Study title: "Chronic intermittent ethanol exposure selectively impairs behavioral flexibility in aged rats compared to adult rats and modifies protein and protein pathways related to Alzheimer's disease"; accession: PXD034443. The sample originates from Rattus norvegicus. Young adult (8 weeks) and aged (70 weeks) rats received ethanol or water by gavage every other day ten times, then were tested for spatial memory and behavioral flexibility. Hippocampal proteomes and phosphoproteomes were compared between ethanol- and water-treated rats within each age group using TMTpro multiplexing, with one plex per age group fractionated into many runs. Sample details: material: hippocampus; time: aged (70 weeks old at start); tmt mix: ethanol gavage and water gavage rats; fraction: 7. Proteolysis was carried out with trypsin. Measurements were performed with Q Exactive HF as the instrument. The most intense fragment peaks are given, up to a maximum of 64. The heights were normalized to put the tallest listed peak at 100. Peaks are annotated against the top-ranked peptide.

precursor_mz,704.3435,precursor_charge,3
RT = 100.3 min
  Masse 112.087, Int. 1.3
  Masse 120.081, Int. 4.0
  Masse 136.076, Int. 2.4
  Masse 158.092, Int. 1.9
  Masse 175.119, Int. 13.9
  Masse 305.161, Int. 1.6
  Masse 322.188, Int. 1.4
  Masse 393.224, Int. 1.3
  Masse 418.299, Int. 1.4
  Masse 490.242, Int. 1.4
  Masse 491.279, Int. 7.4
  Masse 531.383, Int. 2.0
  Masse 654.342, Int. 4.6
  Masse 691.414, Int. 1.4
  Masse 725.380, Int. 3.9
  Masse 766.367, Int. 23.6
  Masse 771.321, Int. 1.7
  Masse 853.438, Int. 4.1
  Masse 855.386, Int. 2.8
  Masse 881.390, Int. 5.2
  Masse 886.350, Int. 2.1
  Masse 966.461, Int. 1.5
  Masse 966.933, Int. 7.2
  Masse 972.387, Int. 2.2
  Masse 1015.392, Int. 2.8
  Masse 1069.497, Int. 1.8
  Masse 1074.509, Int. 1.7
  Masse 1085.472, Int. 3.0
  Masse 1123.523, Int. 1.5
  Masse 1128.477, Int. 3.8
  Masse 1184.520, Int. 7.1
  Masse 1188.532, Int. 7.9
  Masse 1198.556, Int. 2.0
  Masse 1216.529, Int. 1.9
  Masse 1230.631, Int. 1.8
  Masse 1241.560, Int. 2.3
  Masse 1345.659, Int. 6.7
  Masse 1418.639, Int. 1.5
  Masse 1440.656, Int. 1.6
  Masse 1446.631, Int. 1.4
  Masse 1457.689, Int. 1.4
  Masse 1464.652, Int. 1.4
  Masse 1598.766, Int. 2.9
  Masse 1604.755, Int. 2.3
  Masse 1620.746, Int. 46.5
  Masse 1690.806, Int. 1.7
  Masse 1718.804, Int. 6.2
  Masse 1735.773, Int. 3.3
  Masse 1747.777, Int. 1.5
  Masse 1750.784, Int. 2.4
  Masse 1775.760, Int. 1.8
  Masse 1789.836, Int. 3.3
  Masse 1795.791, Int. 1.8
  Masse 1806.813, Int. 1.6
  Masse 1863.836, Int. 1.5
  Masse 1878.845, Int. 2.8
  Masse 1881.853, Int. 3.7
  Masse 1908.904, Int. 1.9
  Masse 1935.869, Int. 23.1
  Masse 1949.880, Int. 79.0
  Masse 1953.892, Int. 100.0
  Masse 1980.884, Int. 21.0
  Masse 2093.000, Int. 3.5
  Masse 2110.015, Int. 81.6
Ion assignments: 175.12 y1+; 322.19 y2+; 393.22 y3+; 766.37 y6+; 881.39 y7+; 1457.69 y12+; 1620.75 y13+; 1735.77 y14+; 491.28 b2+; 654.34 b3+; 725.38 b4+; 853.44 b5+; 1230.63 b8+; 1345.66 b9+; 1604.76 b11+; 1718.80 b12+; 1789.84 b13+; 158.09 y1-NH3+; 305.16 y2-NH3+; 490.24 y4-NH3+; 1015.39 y8-NH3+; 1128.48 y9-NH3+; 1241.56 y10-NH3+; 1440.66 y12-NH3+; 1690.81 a12+; 112.09 imm. R-NH3; 120.08 imm. F; 136.08 imm. Y
Candidates:
1) [+304.2071]-ADYAQLLEDMQNAFR with a sodium ion in place of a proton (+21.982 Da); the site is not settled, probability 0.90
Source protein: V-type proton ATPase catalytic subunit A (Atp6v1a, A0A1W2Q641)
Position in protein: 645-659
Measured neutral mass: 2110.009 Da